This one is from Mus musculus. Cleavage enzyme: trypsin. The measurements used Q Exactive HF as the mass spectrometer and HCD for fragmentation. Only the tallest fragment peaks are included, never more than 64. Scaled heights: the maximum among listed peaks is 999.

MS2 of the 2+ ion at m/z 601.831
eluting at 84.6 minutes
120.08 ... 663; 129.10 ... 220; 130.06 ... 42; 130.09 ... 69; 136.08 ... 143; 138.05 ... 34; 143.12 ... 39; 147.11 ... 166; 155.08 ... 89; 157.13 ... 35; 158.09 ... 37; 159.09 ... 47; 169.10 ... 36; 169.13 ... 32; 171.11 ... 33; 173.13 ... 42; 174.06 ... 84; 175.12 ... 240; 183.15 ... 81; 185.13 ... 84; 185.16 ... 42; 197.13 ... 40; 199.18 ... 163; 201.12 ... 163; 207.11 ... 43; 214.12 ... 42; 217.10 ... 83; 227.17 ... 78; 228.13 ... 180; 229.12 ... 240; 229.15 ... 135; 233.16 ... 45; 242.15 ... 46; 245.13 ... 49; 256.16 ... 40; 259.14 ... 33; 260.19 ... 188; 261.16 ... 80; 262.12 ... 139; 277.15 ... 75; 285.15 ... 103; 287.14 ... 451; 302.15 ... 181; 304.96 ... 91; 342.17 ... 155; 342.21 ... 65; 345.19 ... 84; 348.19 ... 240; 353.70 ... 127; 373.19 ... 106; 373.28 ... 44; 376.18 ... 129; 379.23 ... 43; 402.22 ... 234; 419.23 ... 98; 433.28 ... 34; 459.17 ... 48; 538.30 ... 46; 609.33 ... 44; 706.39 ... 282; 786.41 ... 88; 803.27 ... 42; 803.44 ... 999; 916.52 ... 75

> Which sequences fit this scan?
[+42.0106]-MLLPPALYSR, 99%

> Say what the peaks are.
175.12 = y1 | 538.30 = y4 | 609.33 = y5 | 706.39 = y6 | 353.70 = y6^2+ | 803.44 = y7 | 402.22 = y7^2+ | 916.52 = y8 | 174.06 = b1 | 287.14 = b2 | 158.09 = y1-NH3 | 786.41 = y7-NH3 | 259.14 = a2 | 348.19 = internal ALY | 379.23 = internal LPPA | 136.08 = Y immonium